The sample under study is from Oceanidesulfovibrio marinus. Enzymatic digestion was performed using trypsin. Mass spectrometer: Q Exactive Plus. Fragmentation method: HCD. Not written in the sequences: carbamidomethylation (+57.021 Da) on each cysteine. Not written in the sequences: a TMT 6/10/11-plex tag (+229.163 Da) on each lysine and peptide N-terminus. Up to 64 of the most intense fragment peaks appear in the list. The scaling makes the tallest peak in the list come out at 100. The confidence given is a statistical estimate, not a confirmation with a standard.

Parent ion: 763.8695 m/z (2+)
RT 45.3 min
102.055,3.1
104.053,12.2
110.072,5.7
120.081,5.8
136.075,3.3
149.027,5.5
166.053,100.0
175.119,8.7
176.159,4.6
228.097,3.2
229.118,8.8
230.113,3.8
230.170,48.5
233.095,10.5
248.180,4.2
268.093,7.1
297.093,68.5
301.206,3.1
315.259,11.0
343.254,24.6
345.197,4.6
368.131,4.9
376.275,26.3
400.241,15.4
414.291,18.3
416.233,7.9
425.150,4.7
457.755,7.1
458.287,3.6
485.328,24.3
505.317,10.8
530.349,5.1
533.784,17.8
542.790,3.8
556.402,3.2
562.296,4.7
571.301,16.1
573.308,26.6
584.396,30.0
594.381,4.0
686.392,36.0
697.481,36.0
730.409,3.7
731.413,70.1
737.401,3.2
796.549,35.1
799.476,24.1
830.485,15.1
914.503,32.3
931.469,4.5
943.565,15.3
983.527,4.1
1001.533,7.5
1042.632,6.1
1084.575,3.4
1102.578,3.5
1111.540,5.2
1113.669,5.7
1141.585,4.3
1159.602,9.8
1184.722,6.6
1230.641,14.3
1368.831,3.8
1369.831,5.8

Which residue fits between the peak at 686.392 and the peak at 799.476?
The peaks are 113.084 apart, matching leucine or isoleucine (L/I) with residue mass 113.084.

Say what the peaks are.
166.053,y1
297.093,y2
368.131,y3
425.150,y4
345.197,b1
573.308,b3
686.392,b4
799.476,b5
914.503,b6
1001.533,b7
1102.578,b8
1159.602,b9
1230.641,b10
102.055,y1-CH4SO
233.095,y2-CH4SO
983.527,b7-H2O
1084.575,b8-H2O
1141.585,b9-H2O
230.113,int(TGA)
104.053,immonium M
230.170,tag ion

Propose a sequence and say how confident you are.
DLDLIDSTGAMM(ox)
Posterior probability: 0.98

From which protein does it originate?
Glycine betaine ABC transporter substrate-binding protein (DQK91_03140, A0A6P1ZJF1), residues 162 to 173.

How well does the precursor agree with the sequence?
Since the calculated m/z is 763.8676, the error works out to +2.5 ppm.

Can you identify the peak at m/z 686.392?
m/z 686.392: b4, the first 4 residues (DLDL), charge 1+.

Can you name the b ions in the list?
b1, b3, b4, b5, b6, b7, b8, b9 and b10.